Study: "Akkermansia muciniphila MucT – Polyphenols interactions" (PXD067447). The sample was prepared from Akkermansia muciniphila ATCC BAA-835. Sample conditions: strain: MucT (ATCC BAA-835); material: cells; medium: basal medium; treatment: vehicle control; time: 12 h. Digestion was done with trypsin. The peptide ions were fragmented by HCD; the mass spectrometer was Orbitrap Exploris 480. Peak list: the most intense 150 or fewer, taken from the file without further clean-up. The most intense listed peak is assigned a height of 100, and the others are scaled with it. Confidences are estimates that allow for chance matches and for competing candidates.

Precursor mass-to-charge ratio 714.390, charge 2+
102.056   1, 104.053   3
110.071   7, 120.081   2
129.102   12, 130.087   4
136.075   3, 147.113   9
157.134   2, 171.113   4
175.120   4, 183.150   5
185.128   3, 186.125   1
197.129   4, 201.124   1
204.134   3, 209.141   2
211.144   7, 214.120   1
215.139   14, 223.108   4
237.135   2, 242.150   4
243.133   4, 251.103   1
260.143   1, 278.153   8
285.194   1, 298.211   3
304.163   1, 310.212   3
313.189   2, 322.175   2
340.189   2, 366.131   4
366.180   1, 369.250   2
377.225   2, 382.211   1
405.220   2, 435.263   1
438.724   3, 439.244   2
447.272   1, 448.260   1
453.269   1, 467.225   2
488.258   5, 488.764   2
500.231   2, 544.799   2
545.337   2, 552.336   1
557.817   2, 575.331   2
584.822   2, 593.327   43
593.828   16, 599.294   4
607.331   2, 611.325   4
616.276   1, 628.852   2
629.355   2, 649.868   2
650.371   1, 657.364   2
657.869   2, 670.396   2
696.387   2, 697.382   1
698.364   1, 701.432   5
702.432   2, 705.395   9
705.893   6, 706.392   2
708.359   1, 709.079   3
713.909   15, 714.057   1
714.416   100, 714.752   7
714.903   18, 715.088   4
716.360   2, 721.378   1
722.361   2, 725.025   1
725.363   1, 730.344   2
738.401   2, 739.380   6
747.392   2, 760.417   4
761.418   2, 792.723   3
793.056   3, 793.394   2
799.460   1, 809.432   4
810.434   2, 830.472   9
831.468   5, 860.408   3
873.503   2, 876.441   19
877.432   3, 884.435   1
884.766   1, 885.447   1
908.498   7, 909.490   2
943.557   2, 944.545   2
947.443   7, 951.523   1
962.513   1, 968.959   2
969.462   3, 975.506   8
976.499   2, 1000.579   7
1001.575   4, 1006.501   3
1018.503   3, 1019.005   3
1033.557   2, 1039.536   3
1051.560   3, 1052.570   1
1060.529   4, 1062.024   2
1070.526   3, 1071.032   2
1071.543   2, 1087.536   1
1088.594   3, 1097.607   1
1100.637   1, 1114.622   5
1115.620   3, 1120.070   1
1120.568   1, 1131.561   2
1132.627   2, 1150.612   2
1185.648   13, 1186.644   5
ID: ELPLVHQYAVMK
ID confidence: almost certain
Monoisotopic mass: 1426.7643 Da; Explained intensity: 39%; Bond coverage: 11 of 11; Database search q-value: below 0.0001; Source protein: Redoxin domain protein (Amuc_0260, B2UMF4); Stretches of unproven order: none
Ion assignments: 102.056 is a(1), 104.053 is immonium M, 110.071 is immonium H, 129.102 is y(1)-18, 130.087 is y(1)-17, 136.075 is immonium Y, 147.113 is y(1), 171.113 is int. AV, 183.150 is int. LP-28, 209.141 is int. VH-28, 211.144 is int. LP, 215.139 is a(2), 237.135 is int. VH, 243.133 is b(2), 260.143 is y(2)-18, 278.153 is y(2), 310.212 is int. PLV, 322.175 is b(3)-18, 340.189 is b(3), 377.225 is y(3), 435.263 is b(4)-18, 438.724 is y(7)^2, 447.272 is int. PLVH, 448.260 is y(4), 453.269 is b(4), 488.258 is y(8)^2, 488.764 is y(8)^2 M+1, 544.799 is y(9)^2, 552.336 is b(5), 575.331 is int. PLVHQ, 593.327 is y(10)^2, 593.828 is y(10)^2 M+1, 611.325 is y(5), 649.868 is y(11)^2, 650.371 is y(11)^2 M+1, 722.361 is y(6)-17, 739.380 is y(6), 876.441 is y(7), 962.513 is b(8)-18, 975.506 is y(8), 1033.557 is b(9)-18, 1051.560 is b(9), 1052.570 is b(9) M+1, 1088.594 is y(9), 1132.627 is b(10)-18, 1185.648 is y(10), 1186.644 is y(10) M+1